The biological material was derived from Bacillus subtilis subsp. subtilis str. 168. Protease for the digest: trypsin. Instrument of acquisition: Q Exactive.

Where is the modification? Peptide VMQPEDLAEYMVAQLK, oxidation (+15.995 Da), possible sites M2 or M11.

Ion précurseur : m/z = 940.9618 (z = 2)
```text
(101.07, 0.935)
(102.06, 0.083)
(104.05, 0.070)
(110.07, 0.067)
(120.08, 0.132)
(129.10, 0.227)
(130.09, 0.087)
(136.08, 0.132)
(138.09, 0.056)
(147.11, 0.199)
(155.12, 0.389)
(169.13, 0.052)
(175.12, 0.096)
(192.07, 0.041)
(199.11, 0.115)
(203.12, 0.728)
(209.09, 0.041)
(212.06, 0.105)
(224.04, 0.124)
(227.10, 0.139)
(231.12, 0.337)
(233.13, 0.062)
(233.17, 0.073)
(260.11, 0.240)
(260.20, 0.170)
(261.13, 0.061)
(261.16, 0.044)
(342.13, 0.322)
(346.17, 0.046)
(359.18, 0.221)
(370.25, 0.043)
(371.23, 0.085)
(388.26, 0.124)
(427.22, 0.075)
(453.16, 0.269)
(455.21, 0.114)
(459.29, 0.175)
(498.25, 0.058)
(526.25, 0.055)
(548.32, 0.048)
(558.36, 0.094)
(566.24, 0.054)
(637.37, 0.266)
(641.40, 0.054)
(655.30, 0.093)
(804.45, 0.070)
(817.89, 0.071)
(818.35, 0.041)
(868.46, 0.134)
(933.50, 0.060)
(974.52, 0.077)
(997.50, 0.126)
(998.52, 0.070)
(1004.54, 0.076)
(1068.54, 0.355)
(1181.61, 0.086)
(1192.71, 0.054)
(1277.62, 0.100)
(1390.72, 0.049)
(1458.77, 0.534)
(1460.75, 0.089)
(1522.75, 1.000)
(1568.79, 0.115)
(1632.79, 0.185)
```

The site of modification is M11; the peptide is VMQPEDLAEYM[Oxidation]VAQLK. The signal assigned to b2 at 231.12, y9 at 1068.54 and y13 at 1522.75 is compatible with M11 and not with M2.

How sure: almost certain
Interpreted peaks: 1522.75 y13 | 101.07 imm Q | 203.12 a2 | 1068.54 y9 | 231.12 b2 | 342.13 internal PED | 260.11 internal MQ | 129.10 y1-H2O | 359.18 b3 | 147.11 y1 | 1632.79 y14-H2O | 459.29 y4 | 260.20 y2 | 227.10 internal PE | 868.46 y7 | 136.08 imm Y | 997.50 y8 | 388.26 y3 | 199.11 internal PE-CO | 455.21 internal PEDL | 558.36 y5 | 655.30 internal PEDLAE | 130.09 y1-NH3 | 1181.61 y10 | 371.23 y3-NH3 | 102.06 imm E | 1004.54 y9-CH4SO | 104.05 imm M | 526.25 y9-NH3++ | 641.40 y6-CH4SO | 370.25 y3-H2O | 209.09 internal PE-H2O